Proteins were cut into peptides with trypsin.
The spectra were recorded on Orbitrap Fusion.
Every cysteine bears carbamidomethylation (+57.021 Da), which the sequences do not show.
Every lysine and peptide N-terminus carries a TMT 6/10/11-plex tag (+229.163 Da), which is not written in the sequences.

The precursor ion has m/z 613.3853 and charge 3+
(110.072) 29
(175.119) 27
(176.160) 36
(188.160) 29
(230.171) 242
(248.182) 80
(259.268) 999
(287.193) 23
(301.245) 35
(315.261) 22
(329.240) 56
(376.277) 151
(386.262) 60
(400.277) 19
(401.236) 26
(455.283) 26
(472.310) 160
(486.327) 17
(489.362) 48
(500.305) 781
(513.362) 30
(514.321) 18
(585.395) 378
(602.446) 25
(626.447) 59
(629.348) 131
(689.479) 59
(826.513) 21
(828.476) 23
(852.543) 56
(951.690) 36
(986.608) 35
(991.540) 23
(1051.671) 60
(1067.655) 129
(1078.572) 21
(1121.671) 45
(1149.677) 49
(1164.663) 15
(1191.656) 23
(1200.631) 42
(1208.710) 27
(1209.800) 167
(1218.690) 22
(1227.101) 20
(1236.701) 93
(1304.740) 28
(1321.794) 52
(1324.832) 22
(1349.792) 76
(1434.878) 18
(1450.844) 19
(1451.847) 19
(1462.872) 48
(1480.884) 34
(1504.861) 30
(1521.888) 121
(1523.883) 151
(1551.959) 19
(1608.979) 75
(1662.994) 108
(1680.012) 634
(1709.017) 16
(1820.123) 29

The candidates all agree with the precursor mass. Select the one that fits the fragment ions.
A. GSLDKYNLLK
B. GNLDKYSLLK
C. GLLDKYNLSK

Option: B; peptide: GNLDKYSLLK.

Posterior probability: 99%
Ions assigned: 230.171 intact tag | 287.193 b1 | 376.277 y1 | 401.236 b2 | 486.327 a3 | 489.362 y2 | 514.321 b3 | 602.446 y3 | 629.348 b4 | 689.479 y4 | 852.543 y5 | 986.608 b5 | 1121.671 a6 | 1149.677 b6 | 1208.710 a7 | 1209.800 y6 | 1218.690 b7-H2O | 1236.701 b7 | 1321.794 a8 | 1324.832 y7 | 1349.792 b8 | 1434.878 a9 | 1462.872 b9 | 1551.959 y9